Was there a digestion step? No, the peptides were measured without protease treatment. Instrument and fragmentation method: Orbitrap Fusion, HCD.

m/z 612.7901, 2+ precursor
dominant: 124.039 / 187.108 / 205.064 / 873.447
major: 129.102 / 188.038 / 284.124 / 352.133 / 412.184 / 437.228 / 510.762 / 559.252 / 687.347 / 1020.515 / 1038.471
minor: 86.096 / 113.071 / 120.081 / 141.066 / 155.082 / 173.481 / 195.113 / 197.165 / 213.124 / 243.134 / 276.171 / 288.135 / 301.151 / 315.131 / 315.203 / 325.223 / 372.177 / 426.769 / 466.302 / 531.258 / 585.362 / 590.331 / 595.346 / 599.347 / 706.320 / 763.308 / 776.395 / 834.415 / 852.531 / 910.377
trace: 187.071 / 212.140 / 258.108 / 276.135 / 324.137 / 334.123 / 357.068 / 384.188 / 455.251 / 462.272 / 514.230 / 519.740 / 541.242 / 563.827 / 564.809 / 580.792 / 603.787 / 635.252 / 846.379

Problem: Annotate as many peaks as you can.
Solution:
m/z 187.108: y2
m/z 315.203: y3
m/z 462.272: y4
m/z 590.331: y5
m/z 776.395: y7
m/z 873.447: y8
m/z 437.228: y8^2+
m/z 1020.515: y9
m/z 510.762: y9^2+
m/z 205.064: b2
m/z 352.133: b3
m/z 635.252: b6
m/z 763.308: b7
m/z 910.377: b8
m/z 1038.471: b9
m/z 519.740: b9^2+
m/z 141.066: b2-CH4SO
m/z 288.135: b3-CH4SO
m/z 334.123: b3-H2O
m/z 846.379: b8-CH4SO
m/z 324.137: a3
m/z 580.792: p-CH4SO^2+
m/z 603.787: p-H2O^2+
m/z 155.082: PG internal
m/z 187.071: GE internal
m/z 258.108: EQ internal
m/z 276.135: QF internal
m/z 276.171: FK internal
m/z 284.124: PGE internal
m/z 315.131: GEQ internal
m/z 412.184: PGEQ internal
m/z 559.252: PGEQF internal
m/z 687.347: PGEQFK internal
m/z 120.081: immonium F

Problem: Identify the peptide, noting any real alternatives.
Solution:
1) GM[Oxidation]FPGEQFKPA [99%]